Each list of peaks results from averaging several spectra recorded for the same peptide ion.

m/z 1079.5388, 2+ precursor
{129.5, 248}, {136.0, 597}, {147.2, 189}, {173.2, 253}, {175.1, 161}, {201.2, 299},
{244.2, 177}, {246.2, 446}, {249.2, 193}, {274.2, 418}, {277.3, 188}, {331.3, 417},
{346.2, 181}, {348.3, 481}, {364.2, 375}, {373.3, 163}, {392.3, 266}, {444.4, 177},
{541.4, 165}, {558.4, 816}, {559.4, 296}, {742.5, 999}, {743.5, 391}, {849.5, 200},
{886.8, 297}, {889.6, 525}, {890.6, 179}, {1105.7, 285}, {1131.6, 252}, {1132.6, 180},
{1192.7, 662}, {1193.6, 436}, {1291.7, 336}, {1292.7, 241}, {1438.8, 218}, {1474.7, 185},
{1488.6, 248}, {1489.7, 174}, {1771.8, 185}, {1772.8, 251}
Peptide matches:
1. SIYLDQFVSSEFPSPISNK: very high, 99%
Elemental formula: C99H148N22O32
Theoretical neutral mass: 2157.0630 Da
Share of listed intensity explained: 70%
Backbone bonds with an ion: 11 of 18
Order not shown by the fragments: S1-I2, L4-Q6, S10-E11, P13-S14, P15-I16, S17-N18
Peak labels: {"136.0": "Y immonium", "147.2": "y1", "173.2": "a2", "201.2": "b2", "244.2": "y2-NH3", "331.3": "y3-NH3", "346.2": "b3-H2O", "348.3": "y3", "364.2": "b3", "444.4": "y4-NH3", "541.4": "y5-NH3", "558.4": "y5", "559.4": "y5 13C", "742.5": "y7", "743.5": "y7 13C", "849.5": "b7-H2O", "889.6": "y8", "890.6": "y8 13C", "1105.7": "y10", "1192.7": "y11", "1193.6": "y11 13C", "1291.7": "y12", "1292.7": "y12 13C", "1438.8": "y13"}

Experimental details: Species of origin: Zea mays. Fragmentation method: HCD. Fragment m/z values are accurate only to about 0.5.